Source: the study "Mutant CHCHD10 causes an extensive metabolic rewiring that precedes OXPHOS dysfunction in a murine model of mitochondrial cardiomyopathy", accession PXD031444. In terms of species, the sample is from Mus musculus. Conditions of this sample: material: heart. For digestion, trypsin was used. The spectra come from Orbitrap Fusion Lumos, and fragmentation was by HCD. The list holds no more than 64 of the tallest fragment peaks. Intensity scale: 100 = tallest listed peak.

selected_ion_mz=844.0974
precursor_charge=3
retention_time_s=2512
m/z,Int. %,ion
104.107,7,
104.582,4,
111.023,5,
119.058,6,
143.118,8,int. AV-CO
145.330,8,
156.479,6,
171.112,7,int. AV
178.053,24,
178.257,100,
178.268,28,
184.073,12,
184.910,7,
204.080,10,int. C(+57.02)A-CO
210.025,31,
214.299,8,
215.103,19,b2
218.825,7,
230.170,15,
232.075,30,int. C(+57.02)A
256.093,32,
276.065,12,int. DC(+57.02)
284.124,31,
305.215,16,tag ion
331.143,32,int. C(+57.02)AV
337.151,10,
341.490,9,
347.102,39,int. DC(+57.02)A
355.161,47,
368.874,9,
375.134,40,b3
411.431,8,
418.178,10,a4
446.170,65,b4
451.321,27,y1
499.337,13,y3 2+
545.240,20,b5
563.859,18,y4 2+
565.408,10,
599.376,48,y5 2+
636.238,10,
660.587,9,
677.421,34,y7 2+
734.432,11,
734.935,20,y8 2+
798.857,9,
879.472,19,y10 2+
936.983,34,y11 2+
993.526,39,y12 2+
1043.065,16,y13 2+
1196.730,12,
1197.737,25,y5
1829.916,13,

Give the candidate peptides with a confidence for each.
VDC(+57.02)AVLDC(+57.02)EDGVAENK(+304.21)K(+304.21) (confidence 0.99)

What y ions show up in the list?
y1, y3, y4, y5, y7, y8, y10, y11, y12 and y13.

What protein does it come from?
Citramalyl-CoA lyase, mitochondrial (Clybl, Q8R4N0), residues 65 to 81.